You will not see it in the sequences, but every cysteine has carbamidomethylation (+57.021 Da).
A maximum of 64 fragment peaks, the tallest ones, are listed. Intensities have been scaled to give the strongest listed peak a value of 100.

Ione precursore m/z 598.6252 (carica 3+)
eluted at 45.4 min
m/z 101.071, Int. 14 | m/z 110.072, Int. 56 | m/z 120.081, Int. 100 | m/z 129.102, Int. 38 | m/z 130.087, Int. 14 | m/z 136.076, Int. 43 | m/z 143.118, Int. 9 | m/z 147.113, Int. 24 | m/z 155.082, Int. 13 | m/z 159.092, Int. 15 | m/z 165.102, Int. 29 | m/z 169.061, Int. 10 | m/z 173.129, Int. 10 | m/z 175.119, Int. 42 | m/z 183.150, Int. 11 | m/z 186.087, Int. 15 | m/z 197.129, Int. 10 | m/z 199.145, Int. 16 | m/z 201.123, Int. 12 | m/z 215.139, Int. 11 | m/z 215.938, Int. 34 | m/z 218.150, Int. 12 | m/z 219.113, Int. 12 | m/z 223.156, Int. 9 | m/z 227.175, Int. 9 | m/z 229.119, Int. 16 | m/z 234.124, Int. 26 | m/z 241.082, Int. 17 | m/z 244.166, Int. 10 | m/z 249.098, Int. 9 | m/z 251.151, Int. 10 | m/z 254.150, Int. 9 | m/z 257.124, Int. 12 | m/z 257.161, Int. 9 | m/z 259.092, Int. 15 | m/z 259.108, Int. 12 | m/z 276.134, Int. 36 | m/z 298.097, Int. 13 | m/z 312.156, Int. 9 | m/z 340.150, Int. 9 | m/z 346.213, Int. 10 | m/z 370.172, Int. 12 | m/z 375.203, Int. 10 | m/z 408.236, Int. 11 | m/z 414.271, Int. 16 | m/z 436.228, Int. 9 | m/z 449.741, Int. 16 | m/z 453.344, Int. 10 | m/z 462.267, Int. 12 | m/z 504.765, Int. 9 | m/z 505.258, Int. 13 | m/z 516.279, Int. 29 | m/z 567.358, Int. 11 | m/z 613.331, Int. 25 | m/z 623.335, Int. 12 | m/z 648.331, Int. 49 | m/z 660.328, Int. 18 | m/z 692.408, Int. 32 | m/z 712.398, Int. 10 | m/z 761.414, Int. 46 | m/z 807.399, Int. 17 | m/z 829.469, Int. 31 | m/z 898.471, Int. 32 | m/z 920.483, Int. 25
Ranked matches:
  GQAVTLM[Oxidation]MDATNMPAVK (prob. 30%)
  GQAVTLMMDATNM[Oxidation]PAVK (prob. 30%)
  GQAVTLMM[Oxidation]DATNMPAVK (prob. 30%)
Source protein: Squalene synthase (FDFT1, P37268)
Labelled peaks (best match): y1 147.113 | y4 414.271 | b2 186.087 | b3 257.124 | y1-H2O 129.102 | y1-NH3 130.087 | b2-NH3 169.061 | Q immonium 101.071

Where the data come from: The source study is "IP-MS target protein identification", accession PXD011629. The sample: material: SDS-PAGE gel band of immunoprecipitate; treatment: immunoprecipitation with monoclonal antibody; extract: antibody pull-down, in-gel digest. For digestion, trypsin was used. Precursors were fragmented using HCD.